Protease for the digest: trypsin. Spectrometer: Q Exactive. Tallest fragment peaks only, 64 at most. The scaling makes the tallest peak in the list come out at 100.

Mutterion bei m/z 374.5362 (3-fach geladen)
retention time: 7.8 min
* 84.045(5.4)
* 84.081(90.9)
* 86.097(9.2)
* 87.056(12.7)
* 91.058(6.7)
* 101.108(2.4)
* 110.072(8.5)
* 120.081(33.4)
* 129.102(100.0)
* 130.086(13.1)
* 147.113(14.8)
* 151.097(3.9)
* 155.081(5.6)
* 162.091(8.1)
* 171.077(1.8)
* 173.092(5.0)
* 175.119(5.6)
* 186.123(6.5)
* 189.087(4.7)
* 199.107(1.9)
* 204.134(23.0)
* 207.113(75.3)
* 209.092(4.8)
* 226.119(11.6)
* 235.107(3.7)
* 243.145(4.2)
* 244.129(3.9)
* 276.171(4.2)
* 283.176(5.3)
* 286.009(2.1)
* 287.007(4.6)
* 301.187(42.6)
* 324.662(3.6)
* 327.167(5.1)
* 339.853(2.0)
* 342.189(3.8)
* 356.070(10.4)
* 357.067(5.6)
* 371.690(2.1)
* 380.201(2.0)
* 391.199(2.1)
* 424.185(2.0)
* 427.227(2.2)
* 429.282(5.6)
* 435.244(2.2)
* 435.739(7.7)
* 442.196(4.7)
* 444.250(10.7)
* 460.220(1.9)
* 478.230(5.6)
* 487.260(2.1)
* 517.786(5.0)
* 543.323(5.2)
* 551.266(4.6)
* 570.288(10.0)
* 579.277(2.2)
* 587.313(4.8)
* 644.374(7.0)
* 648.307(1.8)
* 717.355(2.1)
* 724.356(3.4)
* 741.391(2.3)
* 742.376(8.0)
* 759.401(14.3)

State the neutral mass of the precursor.
It comes to 1120.587 Da, via (m/z − 1.00728) × 3.

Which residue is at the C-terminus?
K (lysine).

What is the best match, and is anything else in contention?
1. SFKDTNKPGK (confidence 0.99)

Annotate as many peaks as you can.
y1-H2O: 129.102
immonium K-NH3: 84.081
a2: 207.113
y3: 301.187
immonium F: 120.081
y2: 204.134
y1: 147.113
y7: 759.401
y1-NH3: 130.086
immonium N: 87.056
y8^2+: 444.250
y7-NH3: 742.376
y8-NH3^2+: 435.739
y6: 644.374
y2-H2O: 186.123
b4: 478.230
PG internal: 155.081
y4: 429.282
y3-H2O: 283.176
y5: 543.323
y9^2+: 517.786
FK internal: 276.171
NK internal: 243.145
KD internal: 244.129
y3^2+: 151.097
b2: 235.107
immonium K: 101.108
y7-H2O: 741.391
b5: 579.277
y8-H2O^2+: 435.244
FKD internal: 391.199
y7-NH3^2+: 371.690
y7^2+: 380.201
b4-H2O: 460.220

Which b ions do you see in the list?
b2, b4 and b5.